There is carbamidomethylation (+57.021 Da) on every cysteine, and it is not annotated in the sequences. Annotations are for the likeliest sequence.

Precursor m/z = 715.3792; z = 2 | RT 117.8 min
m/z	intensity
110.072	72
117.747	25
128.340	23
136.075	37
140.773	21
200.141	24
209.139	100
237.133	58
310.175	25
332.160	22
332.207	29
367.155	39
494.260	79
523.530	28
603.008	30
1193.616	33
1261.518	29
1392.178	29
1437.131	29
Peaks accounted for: 110.07: H immonium | 136.08: Y immonium | 209.14: a2 | 237.13: b2 | 310.18: y2 | 332.21: b3-H2O | 494.26: y4 | 1193.62: y10
Possible identities:
1) HVIQDMLVPSYK, very likely
Molecular formula: C65H104N16O18S; Error: +0.2 ppm; Share of listed intensity explained: 59%; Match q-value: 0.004; Precursor neutral mass: 1428.744 Da

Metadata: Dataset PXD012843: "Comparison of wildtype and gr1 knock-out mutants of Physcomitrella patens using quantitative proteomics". Sampled organism(s): Physcomitrium patens. Conditions of this sample: material: protonema; treatment: high light; time: 1 h; mixed genotypes: wild type background (plastid roGFP2 sensor line) and gr1 knockout. Digestion protease: trypsin. Instrument: Q Exactive; fragmentation: HCD.